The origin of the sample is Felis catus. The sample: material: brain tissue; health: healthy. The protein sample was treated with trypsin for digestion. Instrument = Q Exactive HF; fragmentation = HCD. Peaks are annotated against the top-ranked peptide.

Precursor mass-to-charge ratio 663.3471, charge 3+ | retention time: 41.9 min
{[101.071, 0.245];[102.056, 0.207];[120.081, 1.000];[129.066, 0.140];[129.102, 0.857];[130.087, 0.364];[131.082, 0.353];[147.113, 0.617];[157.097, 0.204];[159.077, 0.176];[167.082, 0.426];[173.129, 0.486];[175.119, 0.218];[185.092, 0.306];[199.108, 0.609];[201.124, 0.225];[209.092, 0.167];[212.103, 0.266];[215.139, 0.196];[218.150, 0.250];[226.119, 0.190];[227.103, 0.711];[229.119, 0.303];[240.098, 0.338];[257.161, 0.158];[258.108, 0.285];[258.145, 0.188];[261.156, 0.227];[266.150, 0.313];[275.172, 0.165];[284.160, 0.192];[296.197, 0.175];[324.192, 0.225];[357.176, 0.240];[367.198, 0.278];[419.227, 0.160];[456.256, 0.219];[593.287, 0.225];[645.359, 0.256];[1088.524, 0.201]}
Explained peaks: 147.113 y1 | 261.156 y2 | 131.082 y2 2+ | 419.227 y4 | 1088.524 y10 | 593.287 y11 2+ | 159.077 b2 | 129.102 y1-H2O | 130.087 y1-NH3 | 258.145 y5-NH3 2+ | 266.150 internal PSV-H2O | 284.160 internal PSV | 645.359 internal PSVTLF | 102.056 imm. E | 120.081 imm. F
Sequence: SAPSVTLFPPSNEELSANK (prob. 0.90)
Mods: none
Molecular formula: C87H138N22O31
Calculated mass: 1986.9898 Da
Mass error: +14.9 ppm
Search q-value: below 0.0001
Residues the ladder does not order: S1-A2, P3-F8, P10-L15, S16-A17